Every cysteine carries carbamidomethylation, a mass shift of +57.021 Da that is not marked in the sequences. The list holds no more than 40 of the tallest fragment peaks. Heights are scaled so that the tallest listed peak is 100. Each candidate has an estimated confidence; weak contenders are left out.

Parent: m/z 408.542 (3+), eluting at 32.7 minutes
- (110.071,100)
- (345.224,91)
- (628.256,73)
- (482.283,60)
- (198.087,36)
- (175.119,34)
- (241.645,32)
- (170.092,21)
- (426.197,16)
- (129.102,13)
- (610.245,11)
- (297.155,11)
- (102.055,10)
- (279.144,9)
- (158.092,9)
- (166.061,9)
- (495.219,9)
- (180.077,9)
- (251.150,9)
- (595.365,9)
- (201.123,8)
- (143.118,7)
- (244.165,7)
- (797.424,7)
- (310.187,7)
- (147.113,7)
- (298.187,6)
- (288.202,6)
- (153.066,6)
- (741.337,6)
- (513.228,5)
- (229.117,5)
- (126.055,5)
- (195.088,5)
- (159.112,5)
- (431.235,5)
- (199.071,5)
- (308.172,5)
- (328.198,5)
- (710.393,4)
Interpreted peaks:
Imm-E: 102.055
Imm-H: 110.071
y1-NH3: 158.092
y1: 175.119
internal-HG: 195.088
b2: 199.071
internal-VE-CO: 201.123
internal-VE: 229.117
y4^2: 241.645
internal-IH: 251.150
y2: 288.202
y5^2: 298.187
internal-IHG: 308.172
y3-NH3: 328.198
y3: 345.224
y4: 482.283
y5: 595.365
y6: 710.393
y7: 797.424
Top candidate: [-17.0265]-QSVESDIHGLR (90%)
PTMs: cyclisation to pyroglutamate on the N-terminus | Share of listed intensity explained: 60% | From protein: Keratin, type I cytoskeletal 18 (Krt18, P05784) | Residues: 169-179 | Organism: Mus musculus | Neutral mass: 1222.604 Da | Order not fixed by the main ion series: Q1-S2, V3-E4

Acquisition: Sample origin: Mus musculus. Conditions of this sample: strain: Fh1-/- clone 1 cell line; material: cells; genotype: Fh1 knockout; time: 48 hours culture; extract: RIME immunoprecipitation, on-bead tryptic digest. The proteins had been digested by trypsin. Instrument and fragmentation method: Q Exactive HF, HCD.